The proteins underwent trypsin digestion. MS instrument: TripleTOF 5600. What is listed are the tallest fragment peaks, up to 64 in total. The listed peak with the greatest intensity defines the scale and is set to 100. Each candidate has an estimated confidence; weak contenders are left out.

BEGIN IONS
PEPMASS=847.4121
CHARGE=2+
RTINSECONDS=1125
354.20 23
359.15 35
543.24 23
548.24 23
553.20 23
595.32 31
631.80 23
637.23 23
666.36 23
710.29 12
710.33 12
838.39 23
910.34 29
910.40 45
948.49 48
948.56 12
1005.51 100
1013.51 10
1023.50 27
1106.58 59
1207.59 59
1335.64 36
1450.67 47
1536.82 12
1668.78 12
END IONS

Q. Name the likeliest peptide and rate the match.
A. DKDQTTGPGQAYSIGR - almost certain

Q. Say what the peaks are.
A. 359.15 b_3, 595.32 y_5, 666.36 y_6, 838.39 p-H2O^2, 948.49 y_9, 1005.51 y_10, 1106.58 y_11, 1207.59 y_12, 1450.67 y_14

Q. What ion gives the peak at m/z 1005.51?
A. m/z 1005.51 is assigned as y_10, that is, the last 10 residues (GPGQAYSIGR), charge 1+.